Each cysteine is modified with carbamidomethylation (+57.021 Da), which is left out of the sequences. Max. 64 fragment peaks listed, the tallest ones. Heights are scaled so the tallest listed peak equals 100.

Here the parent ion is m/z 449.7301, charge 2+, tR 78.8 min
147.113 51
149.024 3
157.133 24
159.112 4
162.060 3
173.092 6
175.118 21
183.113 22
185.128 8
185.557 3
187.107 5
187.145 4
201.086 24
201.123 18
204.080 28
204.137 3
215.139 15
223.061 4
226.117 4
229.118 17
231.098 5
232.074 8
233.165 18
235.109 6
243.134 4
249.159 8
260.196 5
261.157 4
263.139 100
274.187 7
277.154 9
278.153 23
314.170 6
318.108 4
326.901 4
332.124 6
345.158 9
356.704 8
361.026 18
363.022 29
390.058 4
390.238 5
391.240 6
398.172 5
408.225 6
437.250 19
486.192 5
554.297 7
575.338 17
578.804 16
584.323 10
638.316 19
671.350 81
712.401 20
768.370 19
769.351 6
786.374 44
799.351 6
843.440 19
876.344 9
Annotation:
ion	m/z
y1 +K	147.113
y2 +M	278.153
y3 +I	391.240
y4 +Y	554.297
b2 +CA	232.074
b3 +L	345.158
a2	204.080
Candidate: CALYIMK [probable, 95%]
Theoretical neutral mass: 897.4452 Da | Cleavages seen: 5 of 6 | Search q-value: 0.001 | From protein: Transglycosylase SLT domain-containing protein (B9G79_05610, A0A1Z3N6Q1) | Organism: Bdellovibrio bacteriovorus | Precursor neutral mass: 897.446 Da

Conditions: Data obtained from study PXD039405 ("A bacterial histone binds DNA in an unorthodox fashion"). Recorded for this sample: organism: Bdellovibrio bacteriovorus; material: cells; extract: whole cell extract; method: Q Exactive, HCD, 120 min gradient. Proteolytic enzyme: trypsin. Fragmentation by HCD.